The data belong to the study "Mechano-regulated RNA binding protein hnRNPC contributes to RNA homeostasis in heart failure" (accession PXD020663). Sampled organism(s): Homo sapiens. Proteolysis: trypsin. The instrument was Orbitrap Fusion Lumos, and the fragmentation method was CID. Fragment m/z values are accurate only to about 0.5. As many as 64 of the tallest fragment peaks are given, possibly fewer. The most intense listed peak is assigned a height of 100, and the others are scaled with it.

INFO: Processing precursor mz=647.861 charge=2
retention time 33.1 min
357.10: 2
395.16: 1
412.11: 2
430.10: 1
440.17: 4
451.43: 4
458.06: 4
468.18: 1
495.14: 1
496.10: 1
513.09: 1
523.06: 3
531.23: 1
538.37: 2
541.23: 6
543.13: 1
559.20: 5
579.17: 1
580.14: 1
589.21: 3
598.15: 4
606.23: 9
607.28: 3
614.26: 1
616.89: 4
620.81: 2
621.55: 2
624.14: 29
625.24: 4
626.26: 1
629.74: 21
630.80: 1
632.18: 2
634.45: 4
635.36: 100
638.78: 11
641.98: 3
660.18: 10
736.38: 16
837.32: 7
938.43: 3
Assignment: AGVETTTPSK[TMTpro] 0.99
Formula: C49[13C]7H96N12[15N]2O20 | Bonds covered: 5 of 9 | Neutral mass: 1293.707 Da
Fragment annotation:
m/z 635.36: y3
m/z 736.38: y4
m/z 638.78: prec-H2O^2
m/z 660.18: b7
m/z 837.32: y5
m/z 541.23: b6-H2O
m/z 559.20: b6
m/z 458.06: b5
m/z 451.43: y1
m/z 440.17: b5-H2O
m/z 938.43: y6
m/z 357.10: b4